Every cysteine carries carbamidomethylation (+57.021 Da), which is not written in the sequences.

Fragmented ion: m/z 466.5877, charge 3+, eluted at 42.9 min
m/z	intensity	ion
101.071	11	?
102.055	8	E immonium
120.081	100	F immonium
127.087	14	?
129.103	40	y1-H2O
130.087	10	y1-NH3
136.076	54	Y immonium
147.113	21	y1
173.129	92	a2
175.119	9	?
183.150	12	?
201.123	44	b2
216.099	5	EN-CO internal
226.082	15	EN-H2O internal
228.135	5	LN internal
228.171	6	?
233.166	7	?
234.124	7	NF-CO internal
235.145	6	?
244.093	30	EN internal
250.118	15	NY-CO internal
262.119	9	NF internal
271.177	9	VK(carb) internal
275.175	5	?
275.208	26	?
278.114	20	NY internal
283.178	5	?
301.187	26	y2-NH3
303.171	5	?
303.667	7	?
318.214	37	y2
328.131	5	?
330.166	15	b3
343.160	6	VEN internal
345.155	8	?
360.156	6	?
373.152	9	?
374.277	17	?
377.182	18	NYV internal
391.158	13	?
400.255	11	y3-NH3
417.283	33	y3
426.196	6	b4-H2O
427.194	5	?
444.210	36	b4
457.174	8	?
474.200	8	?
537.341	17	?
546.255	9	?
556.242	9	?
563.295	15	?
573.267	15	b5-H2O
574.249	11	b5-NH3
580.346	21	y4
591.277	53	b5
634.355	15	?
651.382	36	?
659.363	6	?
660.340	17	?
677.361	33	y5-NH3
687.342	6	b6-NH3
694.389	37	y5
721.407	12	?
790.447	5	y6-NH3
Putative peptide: TVENFLNYVK(carb)K
Certainty: 0.90
Chemical formula: C64H100N16O19
Mass error: +4.4 ppm
Share of listed intensity explained: 72%
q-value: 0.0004
Observed mass: 1396.741 Da

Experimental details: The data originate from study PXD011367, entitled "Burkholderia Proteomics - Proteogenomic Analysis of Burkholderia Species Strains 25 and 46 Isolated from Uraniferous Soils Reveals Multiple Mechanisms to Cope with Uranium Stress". This one is from Burkholderia sp. H5.7(2011). Sample conditions: strain: SRS-46; genome: SAMN08567954; material: cells; treatment: untreated (no uranium); dose: 0 µM uranium; time: 1 day; medium: 4 M medium with 0.04% yeast extract. Proteins were subjected to digestion with trypsin. Spectrometer: Q Exactive.